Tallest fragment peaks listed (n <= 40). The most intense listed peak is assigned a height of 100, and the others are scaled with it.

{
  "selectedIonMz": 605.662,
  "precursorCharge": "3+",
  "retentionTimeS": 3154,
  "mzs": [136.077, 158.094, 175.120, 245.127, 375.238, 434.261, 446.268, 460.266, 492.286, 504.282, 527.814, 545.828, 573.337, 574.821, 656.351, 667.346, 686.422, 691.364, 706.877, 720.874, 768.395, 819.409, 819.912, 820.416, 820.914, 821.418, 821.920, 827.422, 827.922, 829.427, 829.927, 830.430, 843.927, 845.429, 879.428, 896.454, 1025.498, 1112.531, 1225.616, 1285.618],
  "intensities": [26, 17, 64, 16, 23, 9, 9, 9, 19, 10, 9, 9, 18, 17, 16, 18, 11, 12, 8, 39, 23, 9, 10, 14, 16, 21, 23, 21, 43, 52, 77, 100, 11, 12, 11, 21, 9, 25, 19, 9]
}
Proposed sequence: (tmtpro)-M(ox)SQTHFQLFISR 0.90
Explained intensity: 25%
Backbone bonds with an ion: 4 of 11
Protein match: Chloride intracellular channel 6 (Clic6, E0CY42)
Protein positions: 1-12
Observed mass: 1813.964 Da
Ion assignments: 175.120 (y1), 720.874 (b9++), 768.395 (b4), 375.238 (y3), 667.346 (b3), 574.821 (y9++), 158.094 (y1-NH3), 245.127 (y2-NH3)

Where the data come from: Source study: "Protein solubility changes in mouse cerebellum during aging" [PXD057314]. Sample from Mus musculus. Conditions of this sample: run type: fraction series; material: cerebellum; fraction: 42. Proteolysis was carried out with trypsin. Instrument used: Orbitrap Exploris 480. Fragmentation used: HCD.